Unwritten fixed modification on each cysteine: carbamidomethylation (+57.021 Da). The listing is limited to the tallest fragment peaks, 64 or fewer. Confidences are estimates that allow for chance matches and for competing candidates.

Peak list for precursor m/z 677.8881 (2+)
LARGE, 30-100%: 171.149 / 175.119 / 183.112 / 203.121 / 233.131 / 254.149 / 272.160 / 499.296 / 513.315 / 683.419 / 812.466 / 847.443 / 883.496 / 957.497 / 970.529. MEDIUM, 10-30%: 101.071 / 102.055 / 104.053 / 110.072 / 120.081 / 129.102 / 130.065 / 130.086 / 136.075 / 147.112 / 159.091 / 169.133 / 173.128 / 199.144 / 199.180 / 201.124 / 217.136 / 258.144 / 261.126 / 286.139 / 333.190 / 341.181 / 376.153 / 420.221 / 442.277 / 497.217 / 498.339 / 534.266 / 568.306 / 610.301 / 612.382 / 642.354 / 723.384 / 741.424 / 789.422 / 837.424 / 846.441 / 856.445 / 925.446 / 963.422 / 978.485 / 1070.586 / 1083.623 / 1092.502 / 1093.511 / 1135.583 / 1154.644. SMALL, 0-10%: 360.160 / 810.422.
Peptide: unidentified

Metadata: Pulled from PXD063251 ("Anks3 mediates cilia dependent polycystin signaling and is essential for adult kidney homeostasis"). Derived from Mus musculus. Anti-Anks3 immunoprecipitation with Protein G magnetic beads; SDS-PAGE, 75 kDa band excised, in-gel reduction, alkylation and trypsin digestion; nanoACQUITY C18 nanoLC, Orbitrap HCD MS/MS, label-free quantitation, triplicate injections. Experimental condition: strain: Pkd1 flox/flox; Pax8rtTA; TetOCre; material: primary kidney cell culture; extract: anti-Anks3 immunoprecipitate, 75 kDa gel band. Enzymatic digestion was performed using trypsin. The spectra were recorded on Q Exactive Plus.